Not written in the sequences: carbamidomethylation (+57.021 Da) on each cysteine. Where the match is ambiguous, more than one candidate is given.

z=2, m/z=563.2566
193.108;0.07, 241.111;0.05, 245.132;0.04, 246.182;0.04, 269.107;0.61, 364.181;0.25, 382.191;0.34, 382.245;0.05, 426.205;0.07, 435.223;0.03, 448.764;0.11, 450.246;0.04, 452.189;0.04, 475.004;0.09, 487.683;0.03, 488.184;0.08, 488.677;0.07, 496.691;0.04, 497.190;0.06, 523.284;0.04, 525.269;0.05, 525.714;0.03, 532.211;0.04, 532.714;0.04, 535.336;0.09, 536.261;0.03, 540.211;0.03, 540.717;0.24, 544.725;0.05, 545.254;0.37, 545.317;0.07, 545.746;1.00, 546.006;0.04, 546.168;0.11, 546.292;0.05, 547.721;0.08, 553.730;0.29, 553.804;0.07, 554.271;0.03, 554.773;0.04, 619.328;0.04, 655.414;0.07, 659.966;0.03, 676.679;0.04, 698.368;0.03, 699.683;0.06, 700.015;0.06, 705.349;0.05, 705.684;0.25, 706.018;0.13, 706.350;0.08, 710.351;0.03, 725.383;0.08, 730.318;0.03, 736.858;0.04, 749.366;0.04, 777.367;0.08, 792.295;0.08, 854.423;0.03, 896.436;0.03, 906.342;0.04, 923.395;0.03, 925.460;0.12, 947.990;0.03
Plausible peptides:
1. DNFEEGTSVK - 0.90
Mods: none | Molecular formula: C47H72N12O20 | Calculated monoisotopic mass: 1124.4986 Da | Cleavages seen: 3 of 9 | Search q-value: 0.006 | Measured neutral mass: 1124.499 Da
Fragment ions: y2 = 246.18, b4-H2O = 488.18, y7 = 749.37, y8 = 896.44

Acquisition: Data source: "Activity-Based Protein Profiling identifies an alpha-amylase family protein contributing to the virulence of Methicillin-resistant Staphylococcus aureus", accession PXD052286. The biological material was derived from Staphylococcus aureus. The peptides result from digestion with trypsin. Spectra from LTQ Orbitrap, fragmentation method CID.